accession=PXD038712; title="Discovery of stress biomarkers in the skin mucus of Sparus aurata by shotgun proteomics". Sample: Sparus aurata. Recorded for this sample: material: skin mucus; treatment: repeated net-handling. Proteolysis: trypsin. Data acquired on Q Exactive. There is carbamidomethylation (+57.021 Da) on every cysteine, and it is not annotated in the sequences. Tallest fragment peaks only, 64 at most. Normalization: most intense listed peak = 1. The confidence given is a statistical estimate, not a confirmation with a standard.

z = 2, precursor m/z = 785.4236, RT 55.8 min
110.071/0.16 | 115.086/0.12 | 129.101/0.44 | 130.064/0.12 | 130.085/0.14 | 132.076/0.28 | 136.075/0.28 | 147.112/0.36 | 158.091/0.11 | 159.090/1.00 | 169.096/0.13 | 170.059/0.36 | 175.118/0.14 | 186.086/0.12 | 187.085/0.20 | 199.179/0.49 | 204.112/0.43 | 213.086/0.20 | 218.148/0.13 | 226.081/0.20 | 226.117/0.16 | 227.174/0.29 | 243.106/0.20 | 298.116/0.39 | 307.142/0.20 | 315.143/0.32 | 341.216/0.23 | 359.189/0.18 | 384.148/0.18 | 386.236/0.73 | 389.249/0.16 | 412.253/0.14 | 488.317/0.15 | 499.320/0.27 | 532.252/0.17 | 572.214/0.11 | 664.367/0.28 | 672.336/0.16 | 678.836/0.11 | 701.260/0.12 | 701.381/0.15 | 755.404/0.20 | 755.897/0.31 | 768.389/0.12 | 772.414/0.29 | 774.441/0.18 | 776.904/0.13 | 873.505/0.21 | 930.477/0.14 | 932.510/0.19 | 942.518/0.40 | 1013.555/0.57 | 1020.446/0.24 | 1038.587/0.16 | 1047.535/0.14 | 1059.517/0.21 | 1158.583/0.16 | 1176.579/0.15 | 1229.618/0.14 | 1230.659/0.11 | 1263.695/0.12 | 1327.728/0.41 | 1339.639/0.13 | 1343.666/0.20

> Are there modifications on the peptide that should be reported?
Negative.

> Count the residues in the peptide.
Number of residues: 13.

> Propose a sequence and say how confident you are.
1) LINAVELREPQCK [99%]

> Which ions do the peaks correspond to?
147.112 [y1], 307.142 [y2], 532.252 [y4], 930.477 [y7], 1059.517 [y8], 1158.583 [y9], 1229.618 [y10], 1343.666 [y11], 672.336 [y11++], 227.174 [b2], 341.216 [b3], 412.253 [b4], 1038.587 [b9], 1263.695 [b11], 129.101 [y1-H2O], 130.085 [y1-NH3], 199.179 [a2], 776.904 [prec-NH3++]